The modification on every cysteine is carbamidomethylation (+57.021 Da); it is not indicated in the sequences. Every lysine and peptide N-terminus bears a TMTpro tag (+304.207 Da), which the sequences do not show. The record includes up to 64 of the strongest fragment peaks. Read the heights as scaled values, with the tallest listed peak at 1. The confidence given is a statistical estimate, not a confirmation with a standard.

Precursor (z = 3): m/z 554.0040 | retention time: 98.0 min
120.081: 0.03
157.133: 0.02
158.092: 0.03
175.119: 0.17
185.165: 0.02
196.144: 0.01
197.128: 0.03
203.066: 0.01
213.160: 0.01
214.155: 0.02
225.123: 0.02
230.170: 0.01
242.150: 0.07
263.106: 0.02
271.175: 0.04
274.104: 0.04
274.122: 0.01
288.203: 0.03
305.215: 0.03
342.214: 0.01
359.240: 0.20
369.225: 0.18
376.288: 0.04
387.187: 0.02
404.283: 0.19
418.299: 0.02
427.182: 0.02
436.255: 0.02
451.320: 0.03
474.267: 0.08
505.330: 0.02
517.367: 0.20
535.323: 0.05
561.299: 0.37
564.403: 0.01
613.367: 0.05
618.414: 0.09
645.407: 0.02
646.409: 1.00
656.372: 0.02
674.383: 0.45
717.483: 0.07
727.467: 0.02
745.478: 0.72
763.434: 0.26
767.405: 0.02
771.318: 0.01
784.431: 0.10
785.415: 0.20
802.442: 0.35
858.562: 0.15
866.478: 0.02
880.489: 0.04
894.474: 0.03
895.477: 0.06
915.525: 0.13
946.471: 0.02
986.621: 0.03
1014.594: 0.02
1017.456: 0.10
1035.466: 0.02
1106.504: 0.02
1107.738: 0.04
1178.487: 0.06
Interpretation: VLEVLQLSDALR
Conf.: 99%
Runners-up: nothing close
Mods: only the fixed ones
Theoretical neutral mass: 1658.9892 Da
Precursor error: +0.6 ppm
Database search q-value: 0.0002
Labelled peaks:
120.081: 0.03 ?
157.133: 0.02 ?
158.092: 0.03 y1-NH3
175.119: 0.17 y1
185.165: 0.02 VL-CO internal
196.144: 0.01 ?
197.128: 0.03 ?
203.066: 0.01 SD internal
213.160: 0.01 VL internal
214.155: 0.02 LQ-CO internal
225.123: 0.02 ?
230.170: 0.01 ?
242.150: 0.07 LQ internal
263.106: 0.02 ?
271.175: 0.04 y2-NH3
274.104: 0.04 SDA internal
274.122: 0.01 ?
288.203: 0.03 y2
305.215: 0.03 tag ion
342.214: 0.01 y3-NH3
359.240: 0.20 y3
369.225: 0.18 ?
376.288: 0.04 a1
387.187: 0.02 LSDA internal
404.283: 0.19 b1
418.299: 0.02 ?
427.182: 0.02 ?
436.255: 0.02 ?
451.320: 0.03 ?
474.267: 0.08 y4
505.330: 0.02 ?
517.367: 0.20 b2
535.323: 0.05 ?
561.299: 0.37 y5
564.403: 0.01 ?
613.367: 0.05 ?
618.414: 0.09 a3
645.407: 0.02 ?
646.409: 1.00 b3
656.372: 0.02 y6-H2O
674.383: 0.45 y6
717.483: 0.07 a4
727.467: 0.02 b4-H2O
745.478: 0.72 b4
763.434: 0.26 ?
767.405: 0.02 ?
771.318: 0.01 ?
784.431: 0.10 y7-H2O
785.415: 0.20 y7-NH3
802.442: 0.35 y7
858.562: 0.15 b5
866.478: 0.02 ?
880.489: 0.04 ?
894.474: 0.03 ?
895.477: 0.06 ?
915.525: 0.13 y8
946.471: 0.02 ?
986.621: 0.03 b6
1014.594: 0.02 y9
1017.456: 0.10 ?
1035.466: 0.02 ?
1106.504: 0.02 ?
1107.738: 0.04 ?
1178.487: 0.06 ?

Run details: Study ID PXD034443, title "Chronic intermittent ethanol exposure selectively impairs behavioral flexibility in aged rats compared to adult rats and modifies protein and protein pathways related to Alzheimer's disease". Sampled organism(s): Rattus norvegicus. The sample: material: hippocampus; time: young adult (8 weeks old at start); tmt mix: ethanol gavage and water gavage rats; fraction: 14. Cleavage enzyme: trypsin. Measured on Q Exactive HF.